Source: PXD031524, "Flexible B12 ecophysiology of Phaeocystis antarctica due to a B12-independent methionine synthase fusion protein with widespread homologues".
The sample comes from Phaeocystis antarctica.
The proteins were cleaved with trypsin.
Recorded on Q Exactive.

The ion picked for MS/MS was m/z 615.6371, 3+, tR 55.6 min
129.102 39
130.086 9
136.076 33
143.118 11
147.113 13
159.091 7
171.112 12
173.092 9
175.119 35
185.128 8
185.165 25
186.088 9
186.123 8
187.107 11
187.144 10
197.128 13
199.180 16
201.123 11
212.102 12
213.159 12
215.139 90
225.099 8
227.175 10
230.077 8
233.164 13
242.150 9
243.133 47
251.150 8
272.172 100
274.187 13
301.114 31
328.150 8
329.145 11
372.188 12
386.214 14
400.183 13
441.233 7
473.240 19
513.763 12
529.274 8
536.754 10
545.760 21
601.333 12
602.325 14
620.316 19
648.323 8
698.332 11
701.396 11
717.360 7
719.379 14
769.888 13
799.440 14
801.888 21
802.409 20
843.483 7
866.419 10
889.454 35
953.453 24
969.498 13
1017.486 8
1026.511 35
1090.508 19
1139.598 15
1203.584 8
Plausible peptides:
  LEANDVIHSM[Oxidation]VFSPNR [near certain, 99%]
Modified residues: oxidation on M10
Formula: C79H125N23O26S
Precursor error: +0.4 ppm
Matched intensity: 45%
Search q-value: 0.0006
Organism: Phaeocystis antarctica
Observed mass: 1843.889 Da
Order not fixed by the main ion series: L1-E2, A3-V6, P14-N15
Peaks accounted for:
175.12	y1
215.14	a2
243.13	b2
301.11	internal-AND
329.15	internal-NDV
386.21	y3
400.18	internal-ANDV
473.24	y4
536.75	y9-H2O^2
545.76	y9^2
620.32	y5
719.38	y6
769.89	y14-CH4SO^2
801.89	y14^2
866.42	y7
889.45	y8-CH4SO
953.45	y8
1026.51	y9-CH4SO
1090.51	y9
1139.60	y10-CH4SO
1203.58	y10